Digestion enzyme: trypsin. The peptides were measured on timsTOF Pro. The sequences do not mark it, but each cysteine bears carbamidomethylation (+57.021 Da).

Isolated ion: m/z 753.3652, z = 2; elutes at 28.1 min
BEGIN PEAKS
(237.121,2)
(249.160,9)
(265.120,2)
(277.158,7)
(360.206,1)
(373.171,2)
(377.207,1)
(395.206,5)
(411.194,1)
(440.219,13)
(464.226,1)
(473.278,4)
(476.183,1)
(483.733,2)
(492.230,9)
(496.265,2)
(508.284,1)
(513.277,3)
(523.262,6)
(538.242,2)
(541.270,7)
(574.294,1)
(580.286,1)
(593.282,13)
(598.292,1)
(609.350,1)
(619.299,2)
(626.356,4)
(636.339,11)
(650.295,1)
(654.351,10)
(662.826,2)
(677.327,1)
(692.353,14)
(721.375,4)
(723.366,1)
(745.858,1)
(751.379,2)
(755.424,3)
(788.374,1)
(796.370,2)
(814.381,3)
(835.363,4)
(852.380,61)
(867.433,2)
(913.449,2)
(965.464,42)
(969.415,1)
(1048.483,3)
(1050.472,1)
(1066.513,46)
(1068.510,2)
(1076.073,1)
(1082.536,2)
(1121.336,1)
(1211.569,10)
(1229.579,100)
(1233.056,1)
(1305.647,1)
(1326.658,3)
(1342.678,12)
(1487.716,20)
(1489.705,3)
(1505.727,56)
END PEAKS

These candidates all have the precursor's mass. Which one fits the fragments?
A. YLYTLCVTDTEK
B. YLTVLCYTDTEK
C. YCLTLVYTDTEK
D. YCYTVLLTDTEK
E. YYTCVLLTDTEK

A fits best.

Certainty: 99%
Peak assignments: 1229.579 (y10), 852.380 (y7), 1505.727 (parent), 1066.513 (y9), 965.464 (y8), 692.353 (y6), 593.282 (y5), 440.219 (b3), 1342.678 (y11), 636.339 (b5-H2O), 1211.569 (y10-H2O), 654.351 (b5), 249.160 (a2), 492.230 (y4), 277.158 (b2), 541.270 (b4), 523.262 (b4-H2O), 626.356 (a5), 835.363 (y7-NH3), 814.381 (b6), 1048.483 (y9-H2O), 265.120 (internal-YT), 796.370 (b6-H2O), 662.826 (y11-H2O^2), 913.449 (b7), 377.207 (y3), 476.183 (internal-CVTD)